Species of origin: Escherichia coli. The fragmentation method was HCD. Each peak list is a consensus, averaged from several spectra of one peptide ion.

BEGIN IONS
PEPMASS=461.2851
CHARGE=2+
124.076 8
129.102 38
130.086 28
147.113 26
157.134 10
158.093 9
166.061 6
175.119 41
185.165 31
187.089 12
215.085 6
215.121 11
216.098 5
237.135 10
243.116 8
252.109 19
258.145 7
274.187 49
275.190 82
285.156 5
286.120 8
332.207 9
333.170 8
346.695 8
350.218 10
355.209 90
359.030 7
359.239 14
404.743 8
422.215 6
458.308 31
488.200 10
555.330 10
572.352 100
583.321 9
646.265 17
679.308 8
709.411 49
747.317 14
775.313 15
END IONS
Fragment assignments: y1 (175.119), y3 (359.239), y4 (458.308), y5 (572.352), y6 (709.411), y6++ (355.209), y7++ (404.743), b3 (350.218), y1-NH3 (158.093), y5-NH3 (555.330), y6-NH3++ (346.695), b3-H2O (332.207), a2 (185.165), VH internal (237.135), HN internal (252.109), NVA internal (285.156), HNVA internal (422.215)
Matches: {"LVHNVALR": "99%"}
Molecular formula: C41H72N14O10; Calculated monoisotopic mass: 920.5556 Da; Explained intensity: 53%; Bonds covered: 6 of 7; From protein: Large ribosomal subunit assembly factor BipA (bipA, P0DTT0); Protein positions: 339-346; Organism: Escherichia coli; Order not fixed by the main ion series: A6-L7